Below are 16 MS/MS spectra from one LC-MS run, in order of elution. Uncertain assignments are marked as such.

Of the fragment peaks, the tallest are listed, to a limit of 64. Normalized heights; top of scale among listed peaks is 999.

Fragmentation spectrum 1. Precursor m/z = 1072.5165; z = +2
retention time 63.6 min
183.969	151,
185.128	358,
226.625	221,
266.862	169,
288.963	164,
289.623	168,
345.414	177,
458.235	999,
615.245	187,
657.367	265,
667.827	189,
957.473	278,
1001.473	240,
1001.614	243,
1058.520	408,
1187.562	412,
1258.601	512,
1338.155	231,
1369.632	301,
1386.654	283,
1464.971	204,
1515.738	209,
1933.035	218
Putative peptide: ALLDTDQQAETNGEAKPARD via the M+1 peak, 0.90
Labelled peaks:
185.128 → b2
458.235 → y4
657.367 → y6
957.473 → y9
1058.520 → y10
1187.562 → y11
1258.601 → y12
1369.632 → y13-NH3
1386.654 → y13

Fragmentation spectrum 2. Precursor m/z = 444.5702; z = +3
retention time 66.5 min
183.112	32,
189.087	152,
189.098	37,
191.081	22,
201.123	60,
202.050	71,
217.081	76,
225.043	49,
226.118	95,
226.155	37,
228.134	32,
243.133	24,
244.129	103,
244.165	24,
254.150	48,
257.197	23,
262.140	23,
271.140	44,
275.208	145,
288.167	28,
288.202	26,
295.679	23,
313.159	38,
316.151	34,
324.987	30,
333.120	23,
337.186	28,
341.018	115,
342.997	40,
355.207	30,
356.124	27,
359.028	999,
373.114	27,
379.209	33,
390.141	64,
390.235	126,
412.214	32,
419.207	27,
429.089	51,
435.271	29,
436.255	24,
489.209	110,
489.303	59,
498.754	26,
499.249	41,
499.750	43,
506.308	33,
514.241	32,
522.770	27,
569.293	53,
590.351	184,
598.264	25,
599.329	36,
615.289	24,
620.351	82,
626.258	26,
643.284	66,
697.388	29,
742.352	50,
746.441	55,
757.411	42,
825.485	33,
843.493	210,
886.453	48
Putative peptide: VGNW[Dioxidation]PGVTVDKK, 0.85
Labelled peaks:
254.150 → PGV internal
257.197 → y2-H2O
271.140 → b3
275.208 → y2
295.679 → y5(2+)
316.151 → TVD internal
390.141 → GNW[Dioxidation] internal
390.235 → y3
489.209 → b4
489.303 → y4
522.770 → y9-NH3(2+)
569.293 → PGVTVD internal
590.351 → y5
615.289 → a6
626.258 → b6-NH3
643.284 → b6
742.352 → b7
746.441 → y7
825.485 → y8-H2O
843.493 → y8

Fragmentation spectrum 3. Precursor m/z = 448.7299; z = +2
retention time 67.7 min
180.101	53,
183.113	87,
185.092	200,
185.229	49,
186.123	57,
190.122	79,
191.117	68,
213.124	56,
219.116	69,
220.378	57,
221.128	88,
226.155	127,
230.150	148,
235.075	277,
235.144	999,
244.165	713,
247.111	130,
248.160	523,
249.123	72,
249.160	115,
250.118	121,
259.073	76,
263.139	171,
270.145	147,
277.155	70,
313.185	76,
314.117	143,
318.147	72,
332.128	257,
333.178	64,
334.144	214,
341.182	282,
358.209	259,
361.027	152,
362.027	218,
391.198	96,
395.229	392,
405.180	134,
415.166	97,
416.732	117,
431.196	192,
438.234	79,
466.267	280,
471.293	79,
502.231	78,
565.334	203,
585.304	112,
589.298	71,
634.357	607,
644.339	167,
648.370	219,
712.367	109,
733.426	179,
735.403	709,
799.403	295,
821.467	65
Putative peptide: PSM[Oxidation]VAFTK, 0.99
Labelled peaks:
185.092 → b2
230.150 → y2-H2O
248.160 → y2
314.117 → b3-H2O
318.147 → M[Oxidation]VA internal
332.128 → b3
334.144 → SM[Oxidation]V internal
391.198 → y7-H2O(2+)
395.229 → y3
405.180 → SM[Oxidation]VA internal
416.732 → prec-CH4SO(2+)
431.196 → b4
438.234 → b5-CH4SO
466.267 → y4
502.231 → b5
565.334 → y5
585.304 → b6-CH4SO
648.370 → y6-CH4SO
712.367 → y6
735.403 → y7-CH4SO
799.403 → y7

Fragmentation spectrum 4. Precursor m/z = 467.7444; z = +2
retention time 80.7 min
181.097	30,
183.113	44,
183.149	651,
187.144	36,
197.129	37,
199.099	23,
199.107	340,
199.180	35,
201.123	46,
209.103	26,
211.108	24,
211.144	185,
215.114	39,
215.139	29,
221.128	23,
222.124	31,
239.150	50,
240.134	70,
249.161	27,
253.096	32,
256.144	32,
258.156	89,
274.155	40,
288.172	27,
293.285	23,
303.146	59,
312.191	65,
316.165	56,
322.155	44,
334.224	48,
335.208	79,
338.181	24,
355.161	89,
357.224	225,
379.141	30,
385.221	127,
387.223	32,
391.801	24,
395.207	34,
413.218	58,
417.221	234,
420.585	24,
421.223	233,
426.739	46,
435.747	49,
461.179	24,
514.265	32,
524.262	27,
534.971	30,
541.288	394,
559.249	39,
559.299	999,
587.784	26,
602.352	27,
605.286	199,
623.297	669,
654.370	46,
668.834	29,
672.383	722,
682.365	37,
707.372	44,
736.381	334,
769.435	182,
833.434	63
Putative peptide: TPIW[Oxidation]VM[Oxidation]R, 0.90
Labelled peaks:
181.097 → b2-H2O
199.107 → b2
258.156 → y2-CH4SO
312.191 → b3
322.155 → y2
357.224 → y3-CH4SO
385.221 → y6-CH4SO(2+)
413.218 → PIW[Oxidation] internal
417.221 → y6(2+)
421.223 → y3
435.747 → prec-CH4SO(2+)
514.265 → b4
559.299 → y4-CH4SO
605.286 → y4-H2O
623.297 → y4
672.383 → y5-CH4SO
736.381 → y5
769.435 → y6-CH4SO
833.434 → y6

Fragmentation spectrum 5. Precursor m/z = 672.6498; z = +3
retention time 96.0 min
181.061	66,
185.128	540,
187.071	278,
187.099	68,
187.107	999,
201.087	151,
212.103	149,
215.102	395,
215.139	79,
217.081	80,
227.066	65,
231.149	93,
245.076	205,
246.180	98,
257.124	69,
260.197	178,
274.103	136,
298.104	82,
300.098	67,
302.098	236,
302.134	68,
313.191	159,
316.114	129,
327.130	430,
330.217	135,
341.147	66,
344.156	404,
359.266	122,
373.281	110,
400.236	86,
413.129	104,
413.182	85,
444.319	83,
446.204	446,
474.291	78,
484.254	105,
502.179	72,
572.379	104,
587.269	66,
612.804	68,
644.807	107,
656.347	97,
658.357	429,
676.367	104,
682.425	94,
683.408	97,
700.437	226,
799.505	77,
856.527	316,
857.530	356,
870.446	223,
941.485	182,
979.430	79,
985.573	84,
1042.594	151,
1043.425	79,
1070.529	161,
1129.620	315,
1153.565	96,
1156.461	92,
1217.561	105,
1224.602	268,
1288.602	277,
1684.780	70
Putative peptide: IAEDEGIAM[Oxidation]EAGHW[Oxidation]DLVK, 0.75
Labelled peaks:
185.128 → b2
246.180 → y2
298.104 → AED-H2O internal
302.098 → DEG internal
316.114 → AED internal
359.266 → y3
474.291 → y4
612.804 → y11-CH4SO(2+)
644.807 → y11(2+)
658.357 → y5-H2O
676.367 → y5
870.446 → y7
941.485 → y8
1070.529 → y9
1153.565 → y10-CH4SO
1217.561 → y10
1224.602 → y11-CH4SO
1288.602 → y11
1684.780 → y15-H2O

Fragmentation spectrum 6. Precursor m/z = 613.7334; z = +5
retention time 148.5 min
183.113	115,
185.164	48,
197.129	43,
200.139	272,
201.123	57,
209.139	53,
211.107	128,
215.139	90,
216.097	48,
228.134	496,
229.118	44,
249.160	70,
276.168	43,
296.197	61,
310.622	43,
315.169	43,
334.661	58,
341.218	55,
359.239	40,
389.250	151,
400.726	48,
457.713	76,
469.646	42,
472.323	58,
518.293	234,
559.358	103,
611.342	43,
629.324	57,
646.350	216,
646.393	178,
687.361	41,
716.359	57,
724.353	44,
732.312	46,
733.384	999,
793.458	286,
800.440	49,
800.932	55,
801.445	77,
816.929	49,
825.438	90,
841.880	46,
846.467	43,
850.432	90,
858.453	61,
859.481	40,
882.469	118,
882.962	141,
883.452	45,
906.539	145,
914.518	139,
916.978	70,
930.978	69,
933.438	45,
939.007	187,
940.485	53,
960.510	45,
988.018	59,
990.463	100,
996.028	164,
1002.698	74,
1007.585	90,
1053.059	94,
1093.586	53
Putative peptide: INIYAARPGAIVGHKGEEINNLSQELTR via the M+1 peak, 0.85
Labelled peaks:
183.113 → LS-H2O internal
197.129 → LT-H2O internal
200.139 → a2
201.123 → LS internal
211.107 → b2-NH3
215.139 → LT internal
216.097 → SQ internal
228.134 → b2
276.168 → y2
315.169 → y5-NH3(2+)
341.218 → b3
389.250 → y3
518.293 → y4
629.324 → b6-NH3
646.350 → b6
716.359 → y6-NH3
733.384 → y6
801.445 → b16-NH3(2+)
846.467 → y7
939.007 → b18(2+)
960.510 → y8

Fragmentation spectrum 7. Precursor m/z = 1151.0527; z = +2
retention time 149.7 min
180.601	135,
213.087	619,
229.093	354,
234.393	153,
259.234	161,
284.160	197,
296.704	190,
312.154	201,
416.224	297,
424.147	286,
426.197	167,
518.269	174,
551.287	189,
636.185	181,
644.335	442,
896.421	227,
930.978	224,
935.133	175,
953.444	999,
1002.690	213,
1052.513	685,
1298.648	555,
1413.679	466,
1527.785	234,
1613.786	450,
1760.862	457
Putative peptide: NNPDVFSLDFVVGHDEVSPGR via the M+1 peak, 0.99
Labelled peaks:
213.087 → PD internal
229.093 → b2
284.160 → VSP internal
312.154 → PDV internal
416.224 → y4
424.147 → b4-NH3
426.197 → NPDV internal
644.335 → y6
896.421 → y8
953.444 → y9
1052.513 → y10
1298.648 → y12
1413.679 → y13
1613.786 → y15
1760.862 → y16

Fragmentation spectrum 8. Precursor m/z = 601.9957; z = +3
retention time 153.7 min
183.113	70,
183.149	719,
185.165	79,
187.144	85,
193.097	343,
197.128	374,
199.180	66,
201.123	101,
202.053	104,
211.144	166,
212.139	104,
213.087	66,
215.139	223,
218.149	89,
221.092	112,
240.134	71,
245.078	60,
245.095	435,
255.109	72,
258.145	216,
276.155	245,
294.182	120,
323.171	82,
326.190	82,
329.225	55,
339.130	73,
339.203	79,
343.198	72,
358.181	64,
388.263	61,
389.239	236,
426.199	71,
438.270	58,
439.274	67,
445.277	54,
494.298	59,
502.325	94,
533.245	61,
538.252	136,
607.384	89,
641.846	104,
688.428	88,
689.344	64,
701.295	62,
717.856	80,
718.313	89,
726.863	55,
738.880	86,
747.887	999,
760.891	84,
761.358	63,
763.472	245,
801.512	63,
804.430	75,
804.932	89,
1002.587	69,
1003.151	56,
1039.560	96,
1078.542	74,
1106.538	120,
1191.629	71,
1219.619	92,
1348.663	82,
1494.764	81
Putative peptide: VPIPDGSVTDLSVIIEK + a sodium ion in place of a proton (+21.982 Da) (site open), 0.90
Labelled peaks:
197.128 → b2
258.145 → y2-H2O
276.155 → y2
389.239 → y3
502.325 → y4
641.846 → y12(2+)
688.428 → y6
738.880 → y14-H2O(2+)
747.887 → y14(2+)
801.512 → y7
804.430 → y15(2+)
804.932 → y15(2+) 13C
1039.560 → y9
1494.764 → y14

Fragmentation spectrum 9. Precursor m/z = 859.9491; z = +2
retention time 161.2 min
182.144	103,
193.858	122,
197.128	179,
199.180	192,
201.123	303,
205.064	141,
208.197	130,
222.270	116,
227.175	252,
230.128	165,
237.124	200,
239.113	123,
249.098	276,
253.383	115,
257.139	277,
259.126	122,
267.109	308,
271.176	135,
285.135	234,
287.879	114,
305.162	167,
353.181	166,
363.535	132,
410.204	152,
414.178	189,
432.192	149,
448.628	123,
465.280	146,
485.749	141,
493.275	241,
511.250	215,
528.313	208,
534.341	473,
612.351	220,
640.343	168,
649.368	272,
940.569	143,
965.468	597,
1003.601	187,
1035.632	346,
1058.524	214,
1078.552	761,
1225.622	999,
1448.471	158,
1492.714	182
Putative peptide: LLEHFLNSDDVIFR via the M+1 peak, 0.90
Labelled peaks:
199.180 → a2
227.175 → b2
305.162 → y2-NH3
414.178 → EHF internal
465.280 → a4
493.275 → b4
534.341 → y4
612.351 → a5
640.343 → b5
649.368 → y5
965.468 → y8
1078.552 → y9
1225.622 → y10

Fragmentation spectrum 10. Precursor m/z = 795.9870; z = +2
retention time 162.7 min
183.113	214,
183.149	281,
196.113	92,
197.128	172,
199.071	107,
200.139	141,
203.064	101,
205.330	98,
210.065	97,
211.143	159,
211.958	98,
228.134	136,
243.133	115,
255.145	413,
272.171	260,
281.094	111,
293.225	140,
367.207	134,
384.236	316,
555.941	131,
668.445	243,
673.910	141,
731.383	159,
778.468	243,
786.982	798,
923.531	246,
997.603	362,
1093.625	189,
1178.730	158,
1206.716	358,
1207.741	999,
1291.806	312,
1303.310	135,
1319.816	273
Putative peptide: QVRPISIELGLIPR, 0.99
Labelled peaks:
183.149 → PI-CO internal
200.139 → a2
211.143 → PI internal
228.134 → b2
243.133 → IE internal
255.145 → y2-NH3
272.171 → y2
367.207 → b3-NH3
384.236 → b3
668.445 → y6
673.910 → y12-NH3(2+)
786.982 → prec-H2O(2+)
923.531 → b8
997.603 → y9
1178.730 → a11
1206.716 → b11
1207.741 → y11
1291.806 → a12
1319.816 → b12

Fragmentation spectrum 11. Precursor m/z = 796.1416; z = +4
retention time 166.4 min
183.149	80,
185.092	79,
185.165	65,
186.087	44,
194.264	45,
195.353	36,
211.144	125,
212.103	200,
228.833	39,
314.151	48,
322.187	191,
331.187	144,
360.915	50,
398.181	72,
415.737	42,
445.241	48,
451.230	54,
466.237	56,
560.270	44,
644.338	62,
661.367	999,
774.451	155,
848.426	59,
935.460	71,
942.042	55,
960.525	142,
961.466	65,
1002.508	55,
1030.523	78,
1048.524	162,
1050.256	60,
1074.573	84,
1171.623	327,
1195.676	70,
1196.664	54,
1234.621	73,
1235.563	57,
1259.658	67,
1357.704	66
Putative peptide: LPSEVHGQTVWNNDM[Oxidation]VNAPNWLPIEFR via the M+2 peak, 0.80
Labelled peaks:
183.149 → a2
185.092 → PS internal
186.087 → GQ internal
211.144 → b2
212.103 → PN internal
322.187 → y2
331.187 → y5(2+)
398.181 → PNW internal
451.230 → y3
466.237 → b9-H2O(2+)
644.338 → y5-NH3
661.367 → y5
774.451 → y6
848.426 → b8
960.525 → y7
961.466 → y24(3+)
1030.523 → b10-H2O
1074.573 → y8
1171.623 → y9
1234.621 → b11

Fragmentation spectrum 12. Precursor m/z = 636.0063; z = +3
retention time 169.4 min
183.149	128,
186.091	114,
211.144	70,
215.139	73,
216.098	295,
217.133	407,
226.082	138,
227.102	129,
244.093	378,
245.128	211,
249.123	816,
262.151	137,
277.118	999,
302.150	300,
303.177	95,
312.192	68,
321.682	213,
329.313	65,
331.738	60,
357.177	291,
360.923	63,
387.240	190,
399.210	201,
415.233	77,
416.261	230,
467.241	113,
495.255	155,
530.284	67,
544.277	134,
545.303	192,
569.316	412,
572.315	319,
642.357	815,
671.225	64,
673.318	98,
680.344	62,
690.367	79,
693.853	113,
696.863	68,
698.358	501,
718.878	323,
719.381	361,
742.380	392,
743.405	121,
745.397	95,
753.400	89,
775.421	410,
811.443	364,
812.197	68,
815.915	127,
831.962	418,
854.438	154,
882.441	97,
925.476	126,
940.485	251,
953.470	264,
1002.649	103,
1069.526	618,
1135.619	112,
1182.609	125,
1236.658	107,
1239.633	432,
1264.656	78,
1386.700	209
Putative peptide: no peptide assigned

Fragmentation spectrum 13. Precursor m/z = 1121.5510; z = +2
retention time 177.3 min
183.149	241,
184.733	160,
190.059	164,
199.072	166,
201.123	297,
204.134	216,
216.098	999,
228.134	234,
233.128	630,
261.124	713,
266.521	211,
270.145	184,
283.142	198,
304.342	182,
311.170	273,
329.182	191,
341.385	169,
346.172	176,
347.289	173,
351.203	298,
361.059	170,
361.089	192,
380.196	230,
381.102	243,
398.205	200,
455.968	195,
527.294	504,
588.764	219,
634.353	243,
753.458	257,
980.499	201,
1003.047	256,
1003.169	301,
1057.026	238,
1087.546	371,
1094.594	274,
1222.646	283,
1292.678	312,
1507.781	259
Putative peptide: M[Oxidation]SNGTNIDVAGAINTLAETFGK via the M+2 peak, 0.60
Labelled peaks:
204.134 → y2
351.203 → y3
980.499 → y9
1292.678 → y13

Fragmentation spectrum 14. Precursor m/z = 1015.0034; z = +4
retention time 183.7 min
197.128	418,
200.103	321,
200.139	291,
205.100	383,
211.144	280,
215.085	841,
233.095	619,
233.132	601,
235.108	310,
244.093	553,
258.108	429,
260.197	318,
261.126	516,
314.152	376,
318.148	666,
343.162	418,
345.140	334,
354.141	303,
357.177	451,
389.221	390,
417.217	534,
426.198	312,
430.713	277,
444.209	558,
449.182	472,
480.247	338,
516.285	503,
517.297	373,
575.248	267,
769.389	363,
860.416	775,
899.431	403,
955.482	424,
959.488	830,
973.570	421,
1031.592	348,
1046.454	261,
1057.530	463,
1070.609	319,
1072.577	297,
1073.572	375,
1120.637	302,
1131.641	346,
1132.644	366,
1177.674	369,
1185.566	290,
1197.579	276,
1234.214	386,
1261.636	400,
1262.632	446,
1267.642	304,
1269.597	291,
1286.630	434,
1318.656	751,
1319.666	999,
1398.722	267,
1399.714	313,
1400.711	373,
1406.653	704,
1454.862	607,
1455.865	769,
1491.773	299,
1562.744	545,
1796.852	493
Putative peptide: M[Oxidation]IGVVSQEVILFNDTIEQNIAYGVHEEIEHDQIEK via the M+1 peak, 0.85
Labelled peaks:
197.128 → b2-CH4SO
233.132 → a2
261.126 → b2
318.148 → b3
345.140 → SQE internal
357.177 → QEV internal
389.221 → a4
417.217 → b4
444.209 → VSQE internal
516.285 → b5
517.297 → y4
769.389 → y6
860.416 → b8
955.482 → y16(2+)
959.488 → b9
1072.577 → b10
1073.572 → b10 13C
1197.579 → y20(2+)
1269.597 → y10
1406.653 → y11
1562.744 → y13
1796.852 → y15

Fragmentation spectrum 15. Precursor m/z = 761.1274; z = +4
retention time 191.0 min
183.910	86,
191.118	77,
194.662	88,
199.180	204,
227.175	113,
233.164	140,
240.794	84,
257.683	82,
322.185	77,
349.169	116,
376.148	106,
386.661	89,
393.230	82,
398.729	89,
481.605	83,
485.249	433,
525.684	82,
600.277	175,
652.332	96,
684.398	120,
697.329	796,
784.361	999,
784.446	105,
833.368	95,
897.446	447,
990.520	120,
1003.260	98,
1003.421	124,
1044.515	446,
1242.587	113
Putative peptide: LLQDDASFWNHTLDGLAVFISPDYFR via the M+1 peak, 0.90
Labelled peaks:
199.180 → a2
227.175 → b2
322.185 → y2
349.169 → y5(2+)
376.148 → PDY internal
485.249 → y3
600.277 → y4
697.329 → y5
784.361 → y6
897.446 → y7
1044.515 → y8

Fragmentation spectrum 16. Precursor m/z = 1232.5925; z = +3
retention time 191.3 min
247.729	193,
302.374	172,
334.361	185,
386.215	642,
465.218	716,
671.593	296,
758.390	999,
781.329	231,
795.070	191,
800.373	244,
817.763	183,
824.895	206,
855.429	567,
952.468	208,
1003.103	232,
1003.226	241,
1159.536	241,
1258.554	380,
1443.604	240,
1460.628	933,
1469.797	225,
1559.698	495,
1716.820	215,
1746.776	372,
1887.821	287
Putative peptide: FGLM[Oxidation]PPVPLNAEELNAVAAWVW[Oxidation]DQNTGGNWGPGR, 0.40
Labelled peaks:
386.215 → y4
465.218 → b4
758.390 → b7
800.373 → y8
1258.554 → y12
1443.604 → y13-NH3
1460.628 → y13
1559.698 → y14

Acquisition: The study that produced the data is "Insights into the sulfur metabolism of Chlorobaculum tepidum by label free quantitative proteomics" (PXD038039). The sample was obtained from Chlorobaculum tepidum TLS. Conditions of this sample: material: whole cell lysate; time: 40 hours post incubation. Protease: trypsin. For these spectra the fragmentation method was HCD.